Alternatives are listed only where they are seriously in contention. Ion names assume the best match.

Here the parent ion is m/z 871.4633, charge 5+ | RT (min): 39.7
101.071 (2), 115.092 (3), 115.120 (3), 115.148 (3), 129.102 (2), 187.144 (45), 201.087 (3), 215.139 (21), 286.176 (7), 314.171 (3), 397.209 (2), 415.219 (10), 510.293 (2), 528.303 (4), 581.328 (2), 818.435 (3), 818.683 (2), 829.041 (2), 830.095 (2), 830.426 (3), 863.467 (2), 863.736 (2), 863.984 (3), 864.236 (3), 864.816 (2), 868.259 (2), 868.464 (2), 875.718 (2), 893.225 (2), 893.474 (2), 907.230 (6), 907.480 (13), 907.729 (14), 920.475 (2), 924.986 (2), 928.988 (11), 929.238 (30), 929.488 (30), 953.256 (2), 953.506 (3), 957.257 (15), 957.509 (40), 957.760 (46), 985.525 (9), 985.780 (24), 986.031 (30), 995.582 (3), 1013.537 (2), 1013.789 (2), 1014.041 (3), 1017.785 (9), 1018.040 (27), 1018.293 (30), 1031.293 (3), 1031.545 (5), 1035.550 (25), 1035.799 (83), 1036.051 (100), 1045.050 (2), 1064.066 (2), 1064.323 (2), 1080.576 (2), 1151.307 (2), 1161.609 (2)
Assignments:
864.816 → y24+++
215.139 → b2 +TL
286.176 → b3 +A
415.219 → b4 +E
528.303 → b5 +I
397.209 → b4-H2O
510.293 → b5-H2O
187.144 → a2
Likeliest peptide: TLAEILSGAIDRNYEDSVVFGREGLVGPRPAKEIGMHSLR
How sure: 0.60

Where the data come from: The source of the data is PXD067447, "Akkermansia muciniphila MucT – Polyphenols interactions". Origin (species): Akkermansia muciniphila ATCC BAA-835. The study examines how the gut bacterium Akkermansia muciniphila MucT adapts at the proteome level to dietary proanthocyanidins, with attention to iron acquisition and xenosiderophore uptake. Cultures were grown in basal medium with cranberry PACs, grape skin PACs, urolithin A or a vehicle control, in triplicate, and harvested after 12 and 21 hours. Sample conditions: strain: MucT (ATCC BAA-835); material: cells; medium: basal medium; treatment: vehicle control; time: 21 h. Proteolysis: trypsin. Instrument = Orbitrap Exploris 480; fragmentation = HCD.